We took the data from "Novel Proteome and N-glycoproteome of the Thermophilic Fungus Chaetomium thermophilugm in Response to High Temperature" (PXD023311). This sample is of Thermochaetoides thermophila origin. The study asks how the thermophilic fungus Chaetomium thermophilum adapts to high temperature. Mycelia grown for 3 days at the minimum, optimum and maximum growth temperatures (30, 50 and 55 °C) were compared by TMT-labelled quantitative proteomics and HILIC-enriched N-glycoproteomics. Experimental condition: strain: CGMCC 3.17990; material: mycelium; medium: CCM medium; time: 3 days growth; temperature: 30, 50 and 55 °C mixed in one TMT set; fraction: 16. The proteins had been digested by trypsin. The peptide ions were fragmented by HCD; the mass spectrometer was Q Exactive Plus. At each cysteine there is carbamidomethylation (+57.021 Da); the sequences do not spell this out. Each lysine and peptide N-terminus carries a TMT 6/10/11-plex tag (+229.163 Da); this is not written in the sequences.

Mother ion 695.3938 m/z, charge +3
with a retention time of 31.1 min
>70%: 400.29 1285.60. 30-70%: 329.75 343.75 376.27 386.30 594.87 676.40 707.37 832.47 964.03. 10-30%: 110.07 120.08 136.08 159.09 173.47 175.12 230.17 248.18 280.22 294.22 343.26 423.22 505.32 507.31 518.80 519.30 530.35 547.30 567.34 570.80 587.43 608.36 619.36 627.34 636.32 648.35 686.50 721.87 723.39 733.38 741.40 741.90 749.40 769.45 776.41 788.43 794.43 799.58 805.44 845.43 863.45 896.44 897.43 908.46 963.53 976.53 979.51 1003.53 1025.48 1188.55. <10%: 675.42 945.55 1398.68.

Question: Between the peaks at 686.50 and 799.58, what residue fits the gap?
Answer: Here the gap is 113.08, a match for leucine or isoleucine (L/I) with its residue mass of 113.08.

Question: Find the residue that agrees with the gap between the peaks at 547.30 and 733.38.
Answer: Peak-to-peak difference 186.08; matches tryptophan (W), residue mass 186.08.

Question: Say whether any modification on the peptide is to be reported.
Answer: None.

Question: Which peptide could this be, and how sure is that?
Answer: KVLPYEYWWSVR (0.99)

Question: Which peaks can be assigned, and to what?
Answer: 400.29 b3^2, 1285.60 y9, 343.75 b2^2, 594.87 b6^2, 676.40 b7^2, 230.17 whole tag, 896.44 y6, 175.12 y1, 159.09 imm(W), 294.22 b1^2, 799.58 b3, 1025.48 y7, 136.08 imm(Y), 733.38 y5, 1188.55 y8, 547.30 y4, 686.50 b2, 769.45 b8^2, 530.35 b5^2, 587.43 b1, 1398.68 y10

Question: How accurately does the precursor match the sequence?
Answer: The calculated m/z equals 695.3960; accordingly, the error equals -3.1 ppm.

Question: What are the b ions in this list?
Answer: b1, b2, b3, b5, b6, b7 and b8.

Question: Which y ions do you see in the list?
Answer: y1, y4, y5, y6, y7, y8, y9 and y10.

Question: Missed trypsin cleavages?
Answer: missed=1; after K1.